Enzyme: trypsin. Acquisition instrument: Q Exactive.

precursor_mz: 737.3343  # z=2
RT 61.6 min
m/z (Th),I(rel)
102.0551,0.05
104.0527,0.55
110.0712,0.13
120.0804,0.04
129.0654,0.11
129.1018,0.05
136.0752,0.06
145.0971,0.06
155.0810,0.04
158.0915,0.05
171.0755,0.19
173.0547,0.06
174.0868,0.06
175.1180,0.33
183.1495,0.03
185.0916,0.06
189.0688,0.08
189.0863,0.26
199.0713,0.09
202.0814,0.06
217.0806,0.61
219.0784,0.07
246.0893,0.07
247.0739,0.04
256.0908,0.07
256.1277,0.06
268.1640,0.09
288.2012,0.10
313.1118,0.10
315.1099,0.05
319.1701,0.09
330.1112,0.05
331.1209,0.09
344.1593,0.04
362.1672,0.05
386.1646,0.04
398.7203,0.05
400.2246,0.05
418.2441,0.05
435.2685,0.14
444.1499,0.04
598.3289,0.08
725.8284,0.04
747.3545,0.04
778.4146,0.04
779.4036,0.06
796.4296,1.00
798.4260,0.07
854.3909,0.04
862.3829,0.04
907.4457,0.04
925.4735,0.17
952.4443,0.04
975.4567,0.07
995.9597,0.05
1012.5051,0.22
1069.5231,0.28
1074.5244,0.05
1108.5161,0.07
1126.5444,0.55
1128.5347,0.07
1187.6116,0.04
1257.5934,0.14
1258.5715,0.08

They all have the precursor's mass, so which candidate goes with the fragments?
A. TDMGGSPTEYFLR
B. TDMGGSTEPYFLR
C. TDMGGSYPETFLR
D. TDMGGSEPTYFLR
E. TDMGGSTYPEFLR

Candidate D, TDMGGSEPTYFLR. Matches (b and y ions) = 10 for A, 10 for B, 9 for C, 12 for D and 9 for E.

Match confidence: 99%
Peak annotations:
  175.12 y1
  288.20 y2
  435.27 y3
  598.33 y4
  796.43 y6
  398.72 y6^2
  925.47 y7
  1012.51 y8
  1069.52 y9
  1126.54 y10
  1257.59 y11
  217.08 b2
  158.09 y1-NH3
  418.24 y3-NH3
  778.41 y6-H2O
  779.40 y6-NH3
  199.07 b2-H2O
  330.11 b3-H2O
  444.15 b5-H2O
  189.09 a2
  189.07 internal MG
  202.08 internal GGS
  219.08 internal DM-CO
  246.09 internal MGG
  247.07 internal DM
  331.12 internal GGSE
  344.16 internal PTY-H2O
  362.17 internal PTY
  102.06 immonium E
  104.05 immonium M
  120.08 immonium F
  136.08 immonium Y